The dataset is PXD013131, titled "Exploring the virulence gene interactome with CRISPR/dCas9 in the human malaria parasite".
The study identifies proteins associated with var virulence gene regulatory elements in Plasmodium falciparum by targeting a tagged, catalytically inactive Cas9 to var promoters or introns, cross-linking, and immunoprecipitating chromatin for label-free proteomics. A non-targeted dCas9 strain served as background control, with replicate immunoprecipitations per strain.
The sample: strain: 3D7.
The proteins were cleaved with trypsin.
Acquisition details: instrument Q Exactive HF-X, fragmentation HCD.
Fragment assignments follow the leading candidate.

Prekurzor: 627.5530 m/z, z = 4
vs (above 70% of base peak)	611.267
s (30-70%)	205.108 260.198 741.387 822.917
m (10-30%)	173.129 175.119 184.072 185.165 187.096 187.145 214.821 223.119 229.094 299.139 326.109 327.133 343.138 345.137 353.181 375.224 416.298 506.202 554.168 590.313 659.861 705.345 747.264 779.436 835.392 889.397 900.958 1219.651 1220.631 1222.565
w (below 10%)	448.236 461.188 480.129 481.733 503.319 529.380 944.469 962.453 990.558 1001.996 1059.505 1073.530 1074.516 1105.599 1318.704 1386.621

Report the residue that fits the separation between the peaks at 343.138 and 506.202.
The residue matching the gap of 163.064 is tyrosine (Y), residue mass 163.063.

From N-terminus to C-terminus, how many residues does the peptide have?
The peptide is 21 residues long.

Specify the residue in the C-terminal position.
The residue is lysine (K).

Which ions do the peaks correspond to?
  260.198 y2
  375.224 y3
  503.319 y4
  990.558 y8
  1105.599 y9
  1219.651 y10
  1318.704 y11
  659.861 y11 2+
  741.387 y12 2+
  822.917 y13 2+
  900.958 y15 2+
  944.469 y16 2+
  229.094 b2
  343.138 b3
  506.202 b4
  1074.516 y18-NH3 2+
  326.109 b3-NH3
  747.264 b7-NH3

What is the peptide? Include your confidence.
NNNYNSGVYYVNDKDMLKDIK (0.99)

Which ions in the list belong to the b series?
b2, b3 and b4.

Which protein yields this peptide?
Uncharacterized protein (PF3D7_1308000, C0H5A5), residues 546 to 566.

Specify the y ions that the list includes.
y2, y3, y4, y8, y9, y10, y11, y12, y13, y15 and y16.

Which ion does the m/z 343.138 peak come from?
The identity of the m/z 343.138 peak is b3: the first 3 residues (NNN), charge 1+.